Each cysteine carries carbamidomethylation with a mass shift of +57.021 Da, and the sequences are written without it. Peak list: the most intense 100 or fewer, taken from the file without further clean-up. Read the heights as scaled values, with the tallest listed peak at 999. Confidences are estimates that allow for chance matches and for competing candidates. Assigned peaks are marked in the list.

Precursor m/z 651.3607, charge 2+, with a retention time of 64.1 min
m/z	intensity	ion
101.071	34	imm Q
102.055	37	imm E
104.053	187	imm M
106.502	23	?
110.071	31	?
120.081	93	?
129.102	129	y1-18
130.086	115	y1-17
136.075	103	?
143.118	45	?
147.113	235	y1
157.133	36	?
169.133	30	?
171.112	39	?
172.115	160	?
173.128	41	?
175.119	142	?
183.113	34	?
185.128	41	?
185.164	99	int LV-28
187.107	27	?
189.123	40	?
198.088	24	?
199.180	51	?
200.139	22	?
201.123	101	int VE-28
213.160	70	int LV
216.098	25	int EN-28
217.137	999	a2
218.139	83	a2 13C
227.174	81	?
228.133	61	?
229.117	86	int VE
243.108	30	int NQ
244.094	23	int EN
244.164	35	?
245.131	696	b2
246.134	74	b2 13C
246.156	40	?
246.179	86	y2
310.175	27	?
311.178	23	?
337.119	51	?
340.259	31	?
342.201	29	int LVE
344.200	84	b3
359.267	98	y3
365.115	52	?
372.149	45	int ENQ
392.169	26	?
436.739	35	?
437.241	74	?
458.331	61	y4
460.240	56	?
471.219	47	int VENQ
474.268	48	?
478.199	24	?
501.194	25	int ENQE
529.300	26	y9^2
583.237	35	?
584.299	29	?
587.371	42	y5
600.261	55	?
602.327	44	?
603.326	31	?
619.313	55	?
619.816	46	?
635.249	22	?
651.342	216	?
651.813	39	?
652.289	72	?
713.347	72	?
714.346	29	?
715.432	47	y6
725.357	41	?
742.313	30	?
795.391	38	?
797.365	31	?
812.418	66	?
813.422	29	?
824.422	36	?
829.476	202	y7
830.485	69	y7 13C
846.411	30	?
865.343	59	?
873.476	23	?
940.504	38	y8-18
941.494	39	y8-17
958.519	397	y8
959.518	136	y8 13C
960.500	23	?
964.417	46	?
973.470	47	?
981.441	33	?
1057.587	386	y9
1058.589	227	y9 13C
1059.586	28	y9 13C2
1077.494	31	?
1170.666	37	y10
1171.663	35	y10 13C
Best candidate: MLVENQEVLVK
How sure: high, 99%
Chemical formula: C57H100N14O18S
Theoretical neutral mass: 1300.7061 Da
Precursor mass error: +0.6 ppm
Backbone bonds with an ion: 10 of 10

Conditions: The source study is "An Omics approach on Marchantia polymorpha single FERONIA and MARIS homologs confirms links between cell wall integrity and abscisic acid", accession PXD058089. Taxonomy: Marchantia polymorpha. Experimental condition: run type: fraction series; material: thallus with rhizoids; pooled conditions: Tak-1, Tak-2, Mpfer-1, Mpmri-1; extract: strong cation exchange fractionation; fraction: SCX fraction 5. Protease used: trypsin. The peptide ions were fragmented by HCD; the mass spectrometer was Q Exactive Plus.